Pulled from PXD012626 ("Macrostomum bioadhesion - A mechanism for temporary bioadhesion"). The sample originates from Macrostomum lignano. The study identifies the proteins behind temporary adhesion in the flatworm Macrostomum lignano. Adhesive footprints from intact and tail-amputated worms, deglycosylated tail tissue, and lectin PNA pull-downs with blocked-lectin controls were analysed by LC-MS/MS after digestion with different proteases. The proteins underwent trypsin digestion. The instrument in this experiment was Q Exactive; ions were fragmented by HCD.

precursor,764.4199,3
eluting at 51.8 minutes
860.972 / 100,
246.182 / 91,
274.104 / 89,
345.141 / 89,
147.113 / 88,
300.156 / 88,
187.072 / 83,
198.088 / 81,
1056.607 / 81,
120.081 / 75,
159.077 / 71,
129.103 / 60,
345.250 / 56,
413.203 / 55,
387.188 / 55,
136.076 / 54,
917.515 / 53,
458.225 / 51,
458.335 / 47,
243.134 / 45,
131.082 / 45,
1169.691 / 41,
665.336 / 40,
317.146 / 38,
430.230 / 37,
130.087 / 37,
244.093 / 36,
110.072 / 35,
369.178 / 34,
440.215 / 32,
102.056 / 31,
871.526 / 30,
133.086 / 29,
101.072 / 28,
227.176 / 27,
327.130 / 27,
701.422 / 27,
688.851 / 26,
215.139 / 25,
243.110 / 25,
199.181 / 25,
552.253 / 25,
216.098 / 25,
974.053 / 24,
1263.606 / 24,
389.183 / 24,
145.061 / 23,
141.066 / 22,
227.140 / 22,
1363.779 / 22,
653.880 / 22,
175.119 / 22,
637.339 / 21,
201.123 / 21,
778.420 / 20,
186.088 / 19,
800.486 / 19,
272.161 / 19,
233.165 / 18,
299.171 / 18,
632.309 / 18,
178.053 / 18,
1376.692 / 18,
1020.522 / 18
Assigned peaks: 147.113 = y1 +K | 246.182 = y2 +V | 345.250 = y3 +V | 458.335 = y4 +I | 701.422 = y6 +QD | 800.486 = y7 +V | 871.526 = y8 +A | 1056.607 = y10 +GQ | 1169.691 = y11 +L | 653.880 = y12++ +H | 1363.779 = y13 +G | 860.972 = y17++ | 917.515 = y18++ +L | 974.053 = y19++ +L | 159.077 = b2 +AS | 216.098 = b3 +G | 345.141 = b4 +E | 458.225 = b5 +L | 129.103 = y1-H2O | 130.087 = y1-NH3 | 141.066 = b2-H2O | 198.088 = b3-H2O | 327.130 = b4-H2O | 440.215 = b5-H2O | 131.082 = a2 | 317.146 = a4 | 430.230 = a5 | 145.061 = int(SG) | 186.088 = int(GQ) | 187.072 = int(GE) | 199.181 = int(LL-CO) | 215.139 = int(EL-CO) | 227.176 = int(LL) | 243.134 = int(EL) | 244.093 = int(QD) | 274.104 = int(SGE) | 299.171 = int(LGQ) | 300.156 = int(GEL) | 387.188 = int(SGEL) | 101.072 = imm(Q) | 102.056 = imm(E) | 110.072 = imm(H)
Putative peptide: ASGELLGQTAGHLGQAVQDIVVK, firm, 99%
PTMs: none
Molecular formula: C99H167N29O33
Theoretical neutral mass: 2290.2281 Da
Precursor mass error: +4.3 ppm
Bond coverage: 16 of 22
Neutral mass: 2290.238 Da